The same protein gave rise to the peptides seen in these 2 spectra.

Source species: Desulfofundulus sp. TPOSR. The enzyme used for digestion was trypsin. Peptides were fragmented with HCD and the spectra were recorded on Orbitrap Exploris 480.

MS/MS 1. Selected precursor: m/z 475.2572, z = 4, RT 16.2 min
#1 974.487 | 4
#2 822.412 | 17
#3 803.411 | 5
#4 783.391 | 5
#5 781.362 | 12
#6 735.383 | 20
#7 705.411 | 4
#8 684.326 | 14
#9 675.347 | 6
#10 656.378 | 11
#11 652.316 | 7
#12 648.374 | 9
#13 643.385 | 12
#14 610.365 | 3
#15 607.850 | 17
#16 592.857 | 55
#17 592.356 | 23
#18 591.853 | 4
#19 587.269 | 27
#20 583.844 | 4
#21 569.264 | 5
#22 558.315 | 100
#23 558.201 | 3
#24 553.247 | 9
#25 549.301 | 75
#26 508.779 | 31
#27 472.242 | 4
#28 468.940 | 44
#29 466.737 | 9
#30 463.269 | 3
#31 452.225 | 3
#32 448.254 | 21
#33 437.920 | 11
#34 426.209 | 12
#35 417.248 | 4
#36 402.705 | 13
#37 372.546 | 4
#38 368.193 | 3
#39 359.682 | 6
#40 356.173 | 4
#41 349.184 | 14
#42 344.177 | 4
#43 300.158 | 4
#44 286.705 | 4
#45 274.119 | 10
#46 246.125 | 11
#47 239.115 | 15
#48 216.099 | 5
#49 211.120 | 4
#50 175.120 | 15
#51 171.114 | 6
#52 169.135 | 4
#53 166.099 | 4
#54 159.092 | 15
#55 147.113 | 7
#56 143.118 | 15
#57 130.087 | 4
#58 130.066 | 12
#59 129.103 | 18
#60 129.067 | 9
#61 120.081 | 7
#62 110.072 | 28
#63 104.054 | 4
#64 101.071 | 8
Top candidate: DDKLDPVVGREKEIER, confident
Peak assignments:
ion	m/z
y1	175.120
y9^3	372.546
y3	417.248
y11^3	437.920
b4	472.242
y8^2	508.779
y9^2	558.315
b5-H2O	569.264
b5	587.269
y10^2	607.850
y11^2	656.378
b6	684.326
b7	783.391

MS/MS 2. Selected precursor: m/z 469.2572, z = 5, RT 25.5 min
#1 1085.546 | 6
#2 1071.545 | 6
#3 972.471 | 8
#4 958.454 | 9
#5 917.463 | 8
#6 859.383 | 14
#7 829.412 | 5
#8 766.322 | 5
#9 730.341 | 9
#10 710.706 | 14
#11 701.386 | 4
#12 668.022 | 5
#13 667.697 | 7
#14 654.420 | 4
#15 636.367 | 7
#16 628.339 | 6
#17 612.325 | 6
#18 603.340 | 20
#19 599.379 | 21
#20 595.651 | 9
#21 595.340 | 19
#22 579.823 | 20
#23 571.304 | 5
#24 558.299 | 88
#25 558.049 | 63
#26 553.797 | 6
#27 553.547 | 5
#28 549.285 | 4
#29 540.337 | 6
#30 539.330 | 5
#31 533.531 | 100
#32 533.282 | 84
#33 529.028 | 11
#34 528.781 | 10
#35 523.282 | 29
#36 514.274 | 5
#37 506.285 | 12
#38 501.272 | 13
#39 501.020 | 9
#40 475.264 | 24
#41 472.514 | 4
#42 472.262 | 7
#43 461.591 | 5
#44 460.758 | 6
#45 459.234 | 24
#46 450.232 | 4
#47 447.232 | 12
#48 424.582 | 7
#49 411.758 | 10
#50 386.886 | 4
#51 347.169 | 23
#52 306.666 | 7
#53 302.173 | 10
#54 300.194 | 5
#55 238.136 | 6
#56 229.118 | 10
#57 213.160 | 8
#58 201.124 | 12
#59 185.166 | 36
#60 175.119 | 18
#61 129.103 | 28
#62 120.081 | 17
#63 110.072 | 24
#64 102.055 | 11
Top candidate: LVEDRLSEELLKGTFHKGDR, confident
Peak assignments:
ion	m/z
Imm-E	102.055
Imm-H	110.072
Imm-F	120.081
y1	175.119
a2	185.166
b2	213.160
y4^2	238.136
y5^2	306.666
y3	347.169
y10^3	386.886
y11^3	424.582
y8-H2O^2	450.232
y8^2	459.234
y4	475.264
y9-H2O^2	514.274
y9^2	523.282
y10^2	579.823
y5	612.325
y11^2	636.367
y17^3	667.697
y18^3	710.706
y8	917.463
b9	1071.545

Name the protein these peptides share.
ATP-dependent Clp protease ATP-binding subunit ClpC (SAMN02745219_02750, A0A1M6JZ95, Desulfofundulus thermosubterraneus).

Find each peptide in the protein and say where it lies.
DDKLDPVVGREKEIER (181-196), LVEDRLSEELLKGTFHKGDR (778-797).

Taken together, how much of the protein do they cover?
Residue count: 36 covered of 828 total (4%).